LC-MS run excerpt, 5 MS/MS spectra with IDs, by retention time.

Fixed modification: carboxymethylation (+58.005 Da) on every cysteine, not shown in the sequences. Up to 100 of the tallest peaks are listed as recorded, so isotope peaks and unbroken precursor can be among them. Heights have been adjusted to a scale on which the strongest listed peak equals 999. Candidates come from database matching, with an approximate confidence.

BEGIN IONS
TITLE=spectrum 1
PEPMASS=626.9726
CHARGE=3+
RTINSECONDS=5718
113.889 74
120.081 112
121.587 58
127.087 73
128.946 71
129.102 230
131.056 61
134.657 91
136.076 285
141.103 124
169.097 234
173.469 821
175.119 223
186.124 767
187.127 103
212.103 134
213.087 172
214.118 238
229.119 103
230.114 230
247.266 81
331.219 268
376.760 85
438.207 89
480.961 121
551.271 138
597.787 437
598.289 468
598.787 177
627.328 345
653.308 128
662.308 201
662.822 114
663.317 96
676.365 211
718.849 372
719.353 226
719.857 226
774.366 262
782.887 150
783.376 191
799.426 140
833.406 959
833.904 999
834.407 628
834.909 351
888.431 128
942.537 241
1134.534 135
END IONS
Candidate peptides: {"NVTQIEPFCLETDRR": "secure"}
Molecular formula: C79H127N23O28S; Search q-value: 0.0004; Species: Homo sapiens; Order not shown by the fragments: N1-V2, P7-D13
Peak labels: 120.081 imm F | 175.119 y1 | 186.124 a2 | 187.127 a2 isotope | 212.103 int(TQ-H2O) | 214.118 b2 | 230.114 int(TQ) | 331.219 y2 | 597.787 y9++ | 598.289 y9++ isotope | 598.787 y9++ 2nd isotope | 653.308 y10-H2O++ | 662.308 y10++ | 718.849 y11++ | 719.353 y11++ isotope | 719.857 y11++ 2nd isotope | 774.366 y12-NH3++ | 782.887 y12++ | 833.406 y13++ | 833.904 y13++ isotope | 834.407 y13++ 2nd isotope | 834.909 y13++ 3rd isotope

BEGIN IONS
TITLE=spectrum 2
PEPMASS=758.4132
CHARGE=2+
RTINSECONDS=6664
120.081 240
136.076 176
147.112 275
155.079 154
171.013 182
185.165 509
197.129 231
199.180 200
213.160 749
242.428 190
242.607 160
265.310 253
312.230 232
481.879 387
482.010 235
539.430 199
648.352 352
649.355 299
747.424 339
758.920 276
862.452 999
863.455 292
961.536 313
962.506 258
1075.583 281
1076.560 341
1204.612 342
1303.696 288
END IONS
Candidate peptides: {"LVVENVDVLTQMR": "probable"}
Molecular formula: C65H114N18O21S; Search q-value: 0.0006; Species: Homo sapiens; Order not shown by the fragments: L1-V2, E4-V6, L9-R13
Peak labels: 185.165 a2 | 213.160 b2 | 312.230 b3 | 648.352 y5 | 649.355 y5 isotope | 747.424 y6 | 862.452 y7 | 863.455 y7 isotope | 1204.612 y10

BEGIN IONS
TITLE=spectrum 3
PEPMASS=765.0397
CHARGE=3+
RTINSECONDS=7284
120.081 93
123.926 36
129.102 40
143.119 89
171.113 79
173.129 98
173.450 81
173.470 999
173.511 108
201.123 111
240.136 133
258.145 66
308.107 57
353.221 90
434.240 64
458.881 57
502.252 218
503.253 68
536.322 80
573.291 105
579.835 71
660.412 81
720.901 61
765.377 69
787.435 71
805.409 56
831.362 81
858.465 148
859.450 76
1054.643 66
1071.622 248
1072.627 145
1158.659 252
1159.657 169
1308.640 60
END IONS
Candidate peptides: {"GRDDCLLFEAGTVATLAPEEK": "probable"}
Molecular formula: C98H157N25O36S; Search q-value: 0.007; Species: Homo sapiens; Order not shown by the fragments: G1-L7, F8-V13, T15-L16, P18-K21
Peak labels: 120.081 imm F | 129.102 y1-H2O | 258.145 y2-H2O | 502.252 y4 | 503.253 y4 isotope | 573.291 y5 | 787.435 y7 | 831.362 b7 | 858.465 y8
Probable co-eluting peptide: AVSISPTNVILTWK (2+, m/z 764.94): 171.113 b2 | 434.240 y3 | 660.412 y5 | 1071.622 y9 | 1158.659 y10

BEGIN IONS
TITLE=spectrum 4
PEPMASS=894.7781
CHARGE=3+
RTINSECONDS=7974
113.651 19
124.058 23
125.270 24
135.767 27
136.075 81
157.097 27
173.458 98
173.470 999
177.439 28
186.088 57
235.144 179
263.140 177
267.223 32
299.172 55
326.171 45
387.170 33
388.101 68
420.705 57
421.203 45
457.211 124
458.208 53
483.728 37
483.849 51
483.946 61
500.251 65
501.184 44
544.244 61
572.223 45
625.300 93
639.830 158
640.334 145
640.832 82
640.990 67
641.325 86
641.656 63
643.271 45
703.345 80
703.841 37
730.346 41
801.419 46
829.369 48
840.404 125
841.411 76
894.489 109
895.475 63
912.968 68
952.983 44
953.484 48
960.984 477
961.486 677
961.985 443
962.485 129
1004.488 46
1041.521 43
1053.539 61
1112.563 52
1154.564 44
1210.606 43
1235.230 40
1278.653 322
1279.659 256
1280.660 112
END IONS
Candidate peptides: {"YVLGQNSPPFDSVPEVIHYYTTR": "probable"}
Molecular formula: C124H180N30O37; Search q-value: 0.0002; Species: Homo sapiens; Order not shown by the fragments: Y1-V2, L3-S7, P8-V13, P14-I17, Y19-R23
Peak labels: 136.075 imm Y | 235.144 a2 | 263.140 b2 | 299.172 int(LGQ) | 326.171 int(VPE) | 420.705 y6++ | 421.203 y6++ isotope | 457.211 int(PPFD) | 544.244 int(PPFDS) | 639.830 y10++ | 640.334 y10++ isotope | 640.832 y10++ 2nd isotope | 703.345 y5 | 840.404 y6 | 841.411 y6 isotope | 960.984 y16++ | 961.486 y16++ isotope | 961.985 y16++ 2nd isotope | 962.485 y16++ 3rd isotope | 1210.606 y21++ | 1278.653 y10 | 1279.659 y10 isotope | 1280.660 y10 2nd isotope

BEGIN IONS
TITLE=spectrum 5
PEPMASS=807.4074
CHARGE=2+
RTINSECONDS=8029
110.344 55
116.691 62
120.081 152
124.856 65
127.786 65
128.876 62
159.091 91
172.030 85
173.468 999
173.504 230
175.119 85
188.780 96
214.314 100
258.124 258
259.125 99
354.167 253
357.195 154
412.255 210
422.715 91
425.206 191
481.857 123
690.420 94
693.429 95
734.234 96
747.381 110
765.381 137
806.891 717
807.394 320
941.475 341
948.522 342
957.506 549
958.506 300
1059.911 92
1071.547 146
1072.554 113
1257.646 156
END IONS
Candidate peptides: {"WAVWNPLLEADSGR": "probable"}
Molecular formula: C74H108N20O21; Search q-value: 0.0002; Species: Homo sapiens; Order not shown by the fragments: W1-A2, P6-L7, L8-G13
Peak labels: 159.091 imm W | 175.119 y1 | 258.124 b2 | 259.125 b2 isotope | 357.195 b3 | 747.381 y7 | 957.506 y9 | 958.506 y9 isotope | 1071.547 y10 | 1072.554 y10 isotope | 1257.646 y11

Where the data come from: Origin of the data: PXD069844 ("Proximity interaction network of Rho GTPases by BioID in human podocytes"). This one is from Homo sapiens. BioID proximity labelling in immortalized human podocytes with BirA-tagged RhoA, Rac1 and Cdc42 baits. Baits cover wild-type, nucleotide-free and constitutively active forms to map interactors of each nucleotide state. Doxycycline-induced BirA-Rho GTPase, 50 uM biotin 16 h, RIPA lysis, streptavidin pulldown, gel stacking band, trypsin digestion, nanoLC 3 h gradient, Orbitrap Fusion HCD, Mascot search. Sample conditions: material: immortalized podocytes, streptavidin pulldown; treatment: BioID bait Rac1; genotype: nucleotide-free mutant. The protease used was trypsin. The mass spectrometer used for acquisition was Orbitrap Fusion.